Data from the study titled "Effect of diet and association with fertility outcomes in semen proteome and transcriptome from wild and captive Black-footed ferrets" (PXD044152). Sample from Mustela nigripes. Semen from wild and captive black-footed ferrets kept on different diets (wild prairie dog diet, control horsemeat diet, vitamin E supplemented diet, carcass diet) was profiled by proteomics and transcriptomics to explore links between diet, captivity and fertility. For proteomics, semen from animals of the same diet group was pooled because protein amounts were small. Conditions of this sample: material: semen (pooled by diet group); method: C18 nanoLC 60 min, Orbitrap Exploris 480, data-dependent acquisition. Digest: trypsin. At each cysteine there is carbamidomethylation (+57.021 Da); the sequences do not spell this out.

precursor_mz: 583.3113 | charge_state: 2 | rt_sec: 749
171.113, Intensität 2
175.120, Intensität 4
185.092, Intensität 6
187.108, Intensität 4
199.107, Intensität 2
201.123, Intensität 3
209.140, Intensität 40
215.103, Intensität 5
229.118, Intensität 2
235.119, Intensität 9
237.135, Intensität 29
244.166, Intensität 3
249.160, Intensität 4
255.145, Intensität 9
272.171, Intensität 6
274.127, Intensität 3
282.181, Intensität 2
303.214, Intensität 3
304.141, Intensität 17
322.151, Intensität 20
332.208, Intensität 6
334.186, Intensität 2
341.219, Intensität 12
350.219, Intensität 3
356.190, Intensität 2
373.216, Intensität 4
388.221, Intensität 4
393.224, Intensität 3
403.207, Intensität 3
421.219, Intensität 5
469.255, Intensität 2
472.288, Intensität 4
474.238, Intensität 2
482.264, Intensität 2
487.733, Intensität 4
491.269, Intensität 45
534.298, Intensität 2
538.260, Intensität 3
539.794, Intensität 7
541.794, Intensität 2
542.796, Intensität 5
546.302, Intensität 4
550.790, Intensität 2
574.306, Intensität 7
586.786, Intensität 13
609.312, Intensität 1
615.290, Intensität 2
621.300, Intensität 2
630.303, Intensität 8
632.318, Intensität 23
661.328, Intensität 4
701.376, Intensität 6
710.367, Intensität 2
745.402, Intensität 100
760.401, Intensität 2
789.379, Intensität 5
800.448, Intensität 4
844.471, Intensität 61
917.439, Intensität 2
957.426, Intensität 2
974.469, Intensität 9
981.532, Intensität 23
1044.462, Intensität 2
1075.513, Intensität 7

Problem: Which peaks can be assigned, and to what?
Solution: 175.120 = y1 | 272.171 = y2 | 373.216 = y3 | 472.288 = y4 | 632.318 = y5 | 745.402 = y6 | 844.471 = y7 | 981.532 = y8 | 491.269 = y8++ | 539.794 = y9++ | 185.092 = b2 | 322.151 = b3 | 421.219 = b4 | 534.298 = b5 | 255.145 = y2-NH3 | 356.190 = y3-NH3 | 615.290 = y5-NH3 | 482.264 = y8-H2O++ | 304.141 = b3-H2O | 403.207 = b4-H2O | 393.224 = a4 | 574.306 = p-H2O++ | 171.113 = int(TP-CO) | 199.107 = int(TP) | 201.123 = int(VT) | 209.140 = int(HV-CO) | 235.119 = int(PH) | 237.135 = int(HV) | 334.186 = int(PHV) | 350.219 = int(HVL) | 474.238 = int(LCVT)

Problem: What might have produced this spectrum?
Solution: SPHVLCVTPR, 0.99
Apparently also in the isolation window: VDLYSPTGQQDQDRK (3+, m/z 583.95): 215.103 = b2 | 303.214 = y2 | 546.302 = y4 | 661.328 = y5 | 917.439 = y7 | 974.469 = y8 | 1075.513 = y9